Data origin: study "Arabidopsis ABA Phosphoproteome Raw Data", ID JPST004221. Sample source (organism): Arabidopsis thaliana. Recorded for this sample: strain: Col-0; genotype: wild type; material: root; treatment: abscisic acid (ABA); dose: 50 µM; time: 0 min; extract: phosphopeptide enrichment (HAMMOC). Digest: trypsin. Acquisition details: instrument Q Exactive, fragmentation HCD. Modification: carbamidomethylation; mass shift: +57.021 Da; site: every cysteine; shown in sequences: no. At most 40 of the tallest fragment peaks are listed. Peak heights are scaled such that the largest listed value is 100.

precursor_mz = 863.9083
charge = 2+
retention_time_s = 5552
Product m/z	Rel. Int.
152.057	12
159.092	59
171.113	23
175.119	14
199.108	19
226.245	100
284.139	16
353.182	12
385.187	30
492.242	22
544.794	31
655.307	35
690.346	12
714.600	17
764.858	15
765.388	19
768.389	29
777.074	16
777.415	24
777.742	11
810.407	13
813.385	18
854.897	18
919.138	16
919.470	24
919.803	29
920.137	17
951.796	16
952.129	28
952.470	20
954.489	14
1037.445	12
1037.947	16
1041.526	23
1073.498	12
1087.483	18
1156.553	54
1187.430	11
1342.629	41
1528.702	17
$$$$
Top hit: TPWWDSSVIYGSNSK
Probability correct: 0.99
Modified residues: none; Elemental formula: C79H111N19O25; Monoisotopic mass: 1725.7999 Da; Precursor error: +1.3 ppm; Intensity explained: 46%; Cleavages seen: 9 of 14; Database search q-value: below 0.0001; Neutral mass: 1725.802 Da
What each peak is:
  492.24 y5
  655.31 y6
  768.39 y7
  954.49 y9
  1041.53 y10
  1156.55 y11
  1342.63 y12
  1528.70 y13
  764.86 y13^2
  813.39 y14^2
  199.11 b2
  385.19 b3
  171.11 a2
  854.90 p-18^2
  284.14 PW internal
  159.09 Imm-W